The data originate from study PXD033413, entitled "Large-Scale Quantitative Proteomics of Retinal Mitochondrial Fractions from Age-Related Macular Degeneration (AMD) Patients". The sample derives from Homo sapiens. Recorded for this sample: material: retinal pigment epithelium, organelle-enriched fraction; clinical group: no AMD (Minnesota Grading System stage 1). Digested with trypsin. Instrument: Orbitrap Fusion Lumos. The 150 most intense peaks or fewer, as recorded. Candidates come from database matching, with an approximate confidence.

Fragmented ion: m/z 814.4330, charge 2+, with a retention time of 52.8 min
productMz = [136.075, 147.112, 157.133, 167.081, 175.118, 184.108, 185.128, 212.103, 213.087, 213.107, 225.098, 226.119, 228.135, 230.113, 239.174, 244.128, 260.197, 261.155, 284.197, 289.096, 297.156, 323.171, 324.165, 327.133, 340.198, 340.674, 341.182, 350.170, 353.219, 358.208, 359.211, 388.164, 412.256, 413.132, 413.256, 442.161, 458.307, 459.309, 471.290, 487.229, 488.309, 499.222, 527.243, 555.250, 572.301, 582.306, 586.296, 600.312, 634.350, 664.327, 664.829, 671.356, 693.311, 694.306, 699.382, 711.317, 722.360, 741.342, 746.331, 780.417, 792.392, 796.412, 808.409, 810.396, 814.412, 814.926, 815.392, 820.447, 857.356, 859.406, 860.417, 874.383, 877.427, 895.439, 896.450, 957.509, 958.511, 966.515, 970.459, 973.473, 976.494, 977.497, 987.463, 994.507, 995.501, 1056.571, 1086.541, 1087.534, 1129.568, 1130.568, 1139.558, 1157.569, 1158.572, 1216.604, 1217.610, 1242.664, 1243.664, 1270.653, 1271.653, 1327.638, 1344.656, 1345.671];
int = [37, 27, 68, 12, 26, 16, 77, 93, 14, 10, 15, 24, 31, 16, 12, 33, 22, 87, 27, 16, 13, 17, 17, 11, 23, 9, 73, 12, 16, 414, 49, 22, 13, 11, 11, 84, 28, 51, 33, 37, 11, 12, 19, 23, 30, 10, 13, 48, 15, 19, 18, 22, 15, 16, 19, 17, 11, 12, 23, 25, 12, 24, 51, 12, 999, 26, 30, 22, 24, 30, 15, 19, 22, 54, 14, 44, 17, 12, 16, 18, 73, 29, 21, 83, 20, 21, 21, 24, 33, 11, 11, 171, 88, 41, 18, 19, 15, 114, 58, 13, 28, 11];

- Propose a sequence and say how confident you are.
  ALVQC(+57.02)VHSVYIPNK [0.99]

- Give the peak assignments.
    147.112 y1 +K
  261.155 y2 +N
  358.208 y3 +P
  471.290 y4 +I
  634.350 y5 +Y
  820.447 y7 +SV
  957.509 y8 +H
  1056.571 y9 +V
  1216.604 y10 +C(+57.02)
  1344.656 y11 +Q
  722.360 y12++ +V
  185.128 b2 +AL
  284.197 b3 +V
  412.256 b4 +Q
  671.356 b6 +C(+57.02)V
  808.409 b7 +H
  895.439 b8 +S
  994.507 b9 +V
  1157.569 b10 +Y
  1270.653 b11 +I
  244.128 y2-NH3
  340.198 y3-H2O
  341.182 y3-NH3
  1327.638 y11-NH3
  664.327 y11-NH3++
  555.250 b5-NH3
  877.427 b8-H2O
  976.494 b9-H2O
  1139.558 b10-H2O
  157.133 a2
  780.417 a7
  966.515 a9
  1129.568 a10
  1242.664 a11
  184.108 int. PN-CO
  212.103 int. PN
  225.098 int. HS
  228.135 int. VQ
  289.096 int. QC(+57.02)
  324.165 int. VHS
  350.170 int. SVY
  388.164 int. VQC(+57.02)
  487.229 int. VQC(+57.02)V
  136.075 immonium Y
  213.107 int. PN iso1
  359.211 y3 iso1
  664.829 y11-NH3++ iso1
  896.450 b8 iso1
  958.511 y8 iso1
  977.497 b9-H2O iso1
  1130.568 a10 iso1
  1158.572 b10 iso1
  1217.610 y10 iso1
  1243.664 a11 iso1
  1271.653 b11 iso1
  1345.671 y11 iso1